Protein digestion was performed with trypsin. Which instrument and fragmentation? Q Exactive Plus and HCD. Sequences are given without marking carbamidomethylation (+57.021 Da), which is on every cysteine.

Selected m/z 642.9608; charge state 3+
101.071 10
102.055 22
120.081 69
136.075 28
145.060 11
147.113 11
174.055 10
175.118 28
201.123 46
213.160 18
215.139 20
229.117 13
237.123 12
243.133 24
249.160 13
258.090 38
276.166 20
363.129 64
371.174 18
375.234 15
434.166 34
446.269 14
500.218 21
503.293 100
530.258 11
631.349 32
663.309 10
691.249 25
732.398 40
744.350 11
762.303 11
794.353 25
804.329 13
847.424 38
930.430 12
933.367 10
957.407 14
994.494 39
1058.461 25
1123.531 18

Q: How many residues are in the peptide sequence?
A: Residue count: 17.

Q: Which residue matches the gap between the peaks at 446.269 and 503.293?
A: The interval measures 57.024 and matches glycine (G), residue mass 57.021.

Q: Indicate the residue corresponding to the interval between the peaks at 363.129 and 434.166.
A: The difference is 71.037, which corresponds to alanine (A), residue mass 71.037.

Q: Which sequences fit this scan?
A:
- SGW(diox)APCIEFDTQGAVTR, 0.90

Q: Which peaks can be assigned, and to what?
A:
- imm. Q, 101.071
- imm. E, 102.055
- imm. F, 120.081
- b2, 145.060
- y1, 175.118
- int(VT), 201.123
- int(IE-CO), 215.139
- int(IE), 243.133
- int(PC), 258.090
- y2, 276.166
- b3, 363.129
- int(PCI), 371.174
- y3, 375.234
- b4, 434.166
- y4, 446.269
- int(PCIE), 500.218
- y5, 503.293
- y6, 631.349
- b6, 691.249
- y7, 732.398
- b7, 804.329
- y8, 847.424
- b8, 933.367
- y9, 994.494
- y10, 1123.531

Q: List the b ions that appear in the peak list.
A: b2, b3, b4, b6, b7 and b8.

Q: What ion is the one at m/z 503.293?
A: The identity of the m/z 503.293 peak is y5: the last 5 residues (GAVTR), charge 1+.

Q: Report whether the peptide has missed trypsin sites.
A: No.

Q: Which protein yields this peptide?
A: Ribulose bisphosphate carboxylase small subunit domain-containing protein (Mp_4g06040, A0AAF6B6U5), residues 95 to 111 (shared; other genes: 1).